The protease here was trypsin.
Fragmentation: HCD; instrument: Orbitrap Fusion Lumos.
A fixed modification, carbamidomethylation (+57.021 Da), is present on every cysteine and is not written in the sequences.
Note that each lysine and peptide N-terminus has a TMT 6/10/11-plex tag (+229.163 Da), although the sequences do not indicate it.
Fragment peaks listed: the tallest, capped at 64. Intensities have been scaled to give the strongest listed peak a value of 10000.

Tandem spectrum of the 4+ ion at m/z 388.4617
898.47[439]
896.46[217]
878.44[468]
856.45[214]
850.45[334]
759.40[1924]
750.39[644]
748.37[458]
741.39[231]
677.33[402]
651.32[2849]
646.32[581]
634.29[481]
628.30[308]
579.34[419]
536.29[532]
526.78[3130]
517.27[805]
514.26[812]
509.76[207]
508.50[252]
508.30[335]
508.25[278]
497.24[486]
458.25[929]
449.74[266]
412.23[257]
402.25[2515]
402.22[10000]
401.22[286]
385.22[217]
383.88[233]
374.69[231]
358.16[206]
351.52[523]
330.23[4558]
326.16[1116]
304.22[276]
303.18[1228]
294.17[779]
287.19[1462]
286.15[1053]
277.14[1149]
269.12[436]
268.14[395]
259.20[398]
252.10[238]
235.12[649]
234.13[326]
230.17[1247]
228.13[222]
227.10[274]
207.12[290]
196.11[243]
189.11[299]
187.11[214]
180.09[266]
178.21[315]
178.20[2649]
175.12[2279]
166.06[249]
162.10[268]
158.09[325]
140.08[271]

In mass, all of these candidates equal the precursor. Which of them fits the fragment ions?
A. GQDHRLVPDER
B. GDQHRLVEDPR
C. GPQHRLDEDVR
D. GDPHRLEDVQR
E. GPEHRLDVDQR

Choice D (GDPHRLEDVQR). Count of matched b and y ions: 3 for A, 5 for B, 2 for C, 12 for D and 4 for E.

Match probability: 99%
Ion assignments: 158.09 [y(1)-NH3], 175.12 [y(1)], 207.12 [PH-CO internal], 228.13 [VQ internal], 230.17 [whole tag], 235.12 [PH internal], 259.20 [a(1)], 286.15 [y(2)-NH3], 287.19 [b(1)], 294.17 [HR internal], 303.18 [y(2)], 351.52 [y(8)+++], 358.16 [LED internal], 383.88 [y(9)+++], 385.22 [y(3)-NH3], 402.22 [b(2)], 402.25 [y(3)], 449.74 [y(7)-NH3++], 458.25 [y(7)++], 514.26 [RLED internal], 517.27 [y(4)], 526.78 [y(8)++], 536.29 [HRLE internal], 628.30 [y(5)-H2O], 646.32 [y(5)], 741.39 [y(6)-H2O], 748.37 [PHRLED internal], 759.40 [y(6)], 898.47 [y(7)-NH3]